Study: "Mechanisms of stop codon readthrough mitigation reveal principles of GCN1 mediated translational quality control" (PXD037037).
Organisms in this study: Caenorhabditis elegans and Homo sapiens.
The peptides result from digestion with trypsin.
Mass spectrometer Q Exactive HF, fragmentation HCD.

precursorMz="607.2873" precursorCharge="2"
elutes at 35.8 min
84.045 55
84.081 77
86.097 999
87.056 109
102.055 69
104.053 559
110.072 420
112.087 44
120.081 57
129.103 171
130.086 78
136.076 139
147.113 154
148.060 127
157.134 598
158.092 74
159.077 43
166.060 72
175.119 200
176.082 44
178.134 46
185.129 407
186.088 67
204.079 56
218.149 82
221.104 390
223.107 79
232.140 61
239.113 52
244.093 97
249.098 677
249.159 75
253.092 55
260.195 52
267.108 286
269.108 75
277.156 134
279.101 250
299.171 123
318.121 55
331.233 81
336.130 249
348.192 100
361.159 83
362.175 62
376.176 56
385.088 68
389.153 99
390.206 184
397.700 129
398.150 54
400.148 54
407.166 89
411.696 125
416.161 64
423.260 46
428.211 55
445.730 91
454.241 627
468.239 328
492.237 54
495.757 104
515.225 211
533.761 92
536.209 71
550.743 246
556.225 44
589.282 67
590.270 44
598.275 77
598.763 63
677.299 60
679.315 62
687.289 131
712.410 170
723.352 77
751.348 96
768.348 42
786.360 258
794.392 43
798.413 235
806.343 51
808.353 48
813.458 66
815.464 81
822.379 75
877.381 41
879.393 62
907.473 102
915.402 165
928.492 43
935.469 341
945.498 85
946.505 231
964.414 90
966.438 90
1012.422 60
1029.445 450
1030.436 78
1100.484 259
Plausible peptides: {"LANEVRDHME": "99%"}
Mods: none
Formula: C49H80N16O18S
Precursor mass error: +3.6 ppm
Share of listed intensity explained: 50%
Bonds covered: 8 of 9
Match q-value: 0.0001
Observed mass: 1212.560 Da
Order not shown by the fragments: R6-D7
Marked peaks: 84.045: immonium E-H2O | 86.097: immonium L/I | 87.056: immonium N | 102.055: immonium E | 104.053: immonium M | 110.072: immonium H | 112.087: immonium R-NH3 | 148.060: y1 | 157.134: a2 | 158.092: AN-CO internal | 185.129: b2 | 186.088: AN internal | 244.093: NE internal | 253.092: DH internal | 269.108: HM internal | 279.101: y2 | 299.171: b3 | 398.150: y3-H2O | 416.161: y3 | 428.211: b4 | 468.239: b8++ | 515.225: y8++ | 533.761: b9++ | 550.743: y9++ | 598.275: prec-H2O++ | 687.289: y5 | 768.348: y6-H2O | 786.360: y6 | 798.413: b7 | 907.473: a8 | 915.402: y7 | 935.469: b8 | 1012.422: y8-NH3 | 1029.445: y8 | 1100.484: y9